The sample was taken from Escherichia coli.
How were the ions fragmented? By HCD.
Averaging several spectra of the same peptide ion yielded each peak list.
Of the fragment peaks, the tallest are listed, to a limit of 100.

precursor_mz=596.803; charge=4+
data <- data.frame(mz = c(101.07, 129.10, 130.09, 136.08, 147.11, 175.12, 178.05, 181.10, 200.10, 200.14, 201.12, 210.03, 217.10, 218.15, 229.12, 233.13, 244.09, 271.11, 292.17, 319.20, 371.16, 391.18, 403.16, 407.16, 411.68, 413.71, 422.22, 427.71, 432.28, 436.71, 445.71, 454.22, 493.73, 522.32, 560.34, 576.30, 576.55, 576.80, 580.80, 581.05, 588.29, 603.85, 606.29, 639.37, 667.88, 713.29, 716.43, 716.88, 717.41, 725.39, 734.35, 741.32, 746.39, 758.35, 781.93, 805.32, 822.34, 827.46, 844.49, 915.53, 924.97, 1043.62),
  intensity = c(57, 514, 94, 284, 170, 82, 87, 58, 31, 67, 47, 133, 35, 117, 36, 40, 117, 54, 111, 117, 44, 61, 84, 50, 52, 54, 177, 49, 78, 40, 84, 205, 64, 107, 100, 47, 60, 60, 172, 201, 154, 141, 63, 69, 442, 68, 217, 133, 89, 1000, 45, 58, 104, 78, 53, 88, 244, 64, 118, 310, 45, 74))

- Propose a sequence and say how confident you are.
  M[Oxidation]PYKGDNIN[Deamidated]GAYKAQGVQLTAK 99%

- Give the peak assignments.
  101.07 imm Q; 129.10 y1-H2O; 130.09 y1-NH3; 136.08 imm Y; 147.11 y1; 181.10 b2-CH4SO; 200.10 int. AQ; 200.14 y2-H2O; 201.12 y2-NH3; 217.10 a2; 218.15 y2; 229.12 int. IN[Deamidated]; 244.09 int. N[Deamidated]GA; 292.17 int. YK; 319.20 y3; 403.16 b7-NH3++; 407.16 int. N[Deamidated]GAY; 411.68 b7++; 432.28 y4; 522.32 y10++; 560.34 y5; 580.80 precursor-CH4SO++++; 581.05 precursor-CH4SO++++ iso1; 603.85 y11++; 639.37 y12++; 667.88 y13++; 716.43 y7; 716.88 y14-NH3++; 725.39 y14++; 746.39 y21+++; 758.35 b7-CH4SO; 781.93 y15++; 805.32 b7-NH3; 822.34 b7; 827.46 y8-NH3; 844.49 y8; 915.53 y9; 924.97 y18++; 1043.62 y10

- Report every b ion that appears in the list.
  b7.

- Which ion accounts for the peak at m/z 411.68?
  The signal at m/z 411.68 corresponds to b7++, namely the first 7 residues (MPYKGDN), charge 2+.